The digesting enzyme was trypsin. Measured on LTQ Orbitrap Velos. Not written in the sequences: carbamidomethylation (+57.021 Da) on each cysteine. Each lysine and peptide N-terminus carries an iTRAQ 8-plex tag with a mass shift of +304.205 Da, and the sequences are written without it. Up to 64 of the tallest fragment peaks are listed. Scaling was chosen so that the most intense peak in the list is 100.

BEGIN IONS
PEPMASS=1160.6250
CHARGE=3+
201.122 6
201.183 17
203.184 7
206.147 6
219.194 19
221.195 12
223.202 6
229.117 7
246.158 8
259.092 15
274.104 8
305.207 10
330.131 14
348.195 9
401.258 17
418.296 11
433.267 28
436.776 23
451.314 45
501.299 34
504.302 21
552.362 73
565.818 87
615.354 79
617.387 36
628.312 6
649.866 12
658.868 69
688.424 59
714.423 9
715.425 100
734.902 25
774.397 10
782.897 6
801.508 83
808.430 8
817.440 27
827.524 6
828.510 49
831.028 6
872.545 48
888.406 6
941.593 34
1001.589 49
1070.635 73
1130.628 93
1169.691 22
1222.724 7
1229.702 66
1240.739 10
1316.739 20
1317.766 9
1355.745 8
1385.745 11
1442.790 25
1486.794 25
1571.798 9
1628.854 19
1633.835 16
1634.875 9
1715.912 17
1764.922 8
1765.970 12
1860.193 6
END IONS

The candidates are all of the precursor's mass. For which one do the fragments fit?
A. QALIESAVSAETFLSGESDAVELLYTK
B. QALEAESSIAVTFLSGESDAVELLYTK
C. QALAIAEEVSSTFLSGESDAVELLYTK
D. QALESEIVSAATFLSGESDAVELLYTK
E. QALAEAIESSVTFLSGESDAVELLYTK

Option C.

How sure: 0.99
Peak annotations:
mz,ion
201.122,internal-LS
229.117,internal-EV
259.092,internal-EE
274.104,internal-SGE
433.267,b1+
451.314,y1+
504.302,b2+
552.362,y2+
617.387,b3+
688.424,b4+
715.425,y3+
801.508,b5+
828.510,y4+
872.545,b6+
941.593,y5+
1001.589,b7+
1070.635,y6+
1130.628,b8+
1169.691,y7+
1222.724,y8-H2O+
1229.702,b9+
1240.739,y8+
1316.739,b10+
1355.745,y9+
1385.745,b11-H2O+
1442.790,y10+
1486.794,b12-H2O+
1628.854,y12+
1715.912,y13+